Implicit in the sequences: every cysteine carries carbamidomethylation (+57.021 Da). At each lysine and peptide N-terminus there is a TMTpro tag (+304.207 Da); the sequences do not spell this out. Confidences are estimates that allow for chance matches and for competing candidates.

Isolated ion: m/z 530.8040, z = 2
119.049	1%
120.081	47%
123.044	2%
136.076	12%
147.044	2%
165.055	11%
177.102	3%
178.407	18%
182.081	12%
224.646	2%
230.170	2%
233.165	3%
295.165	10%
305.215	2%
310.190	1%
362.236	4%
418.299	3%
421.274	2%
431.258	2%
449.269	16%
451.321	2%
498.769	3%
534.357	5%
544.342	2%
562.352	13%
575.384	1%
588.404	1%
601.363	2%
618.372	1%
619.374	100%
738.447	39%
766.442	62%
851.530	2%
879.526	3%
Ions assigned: 120.08 Imm-F, 136.08 Imm-Y, 182.08 y(1)+, 295.17 y(2)+, 305.22 intact tag, 362.24 b(1)+, 421.27 a(2)+, 431.26 b(2)-H2O+, 449.27 b(2)+, 534.36 a(3)+, 544.34 b(3)-H2O+, 562.35 b(3)+, 601.36 b(4)-H2O+, 619.37 b(4)+, 738.45 a(5)+, 766.44 b(5)+, 851.53 a(6)+, 879.53 b(6)+
Proposed peptide: GSIGFLY (confidence 99%)
Precursor mass error: +0.9 ppm | Backbone bonds with an ion: 6 of 6 | Protein: Splicing factor 3B subunit 3 (SF3B3, Q15393)

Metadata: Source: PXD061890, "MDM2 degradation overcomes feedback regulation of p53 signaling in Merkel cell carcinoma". The sample comes from Homo sapiens. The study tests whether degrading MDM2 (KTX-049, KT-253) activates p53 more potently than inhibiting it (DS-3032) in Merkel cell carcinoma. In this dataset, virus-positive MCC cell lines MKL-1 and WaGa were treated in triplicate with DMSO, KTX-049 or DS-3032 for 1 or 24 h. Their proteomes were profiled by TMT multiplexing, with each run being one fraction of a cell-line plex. enzyme=trypsin. Peptides were fragmented with HCD and the spectra were recorded on Orbitrap Fusion Lumos.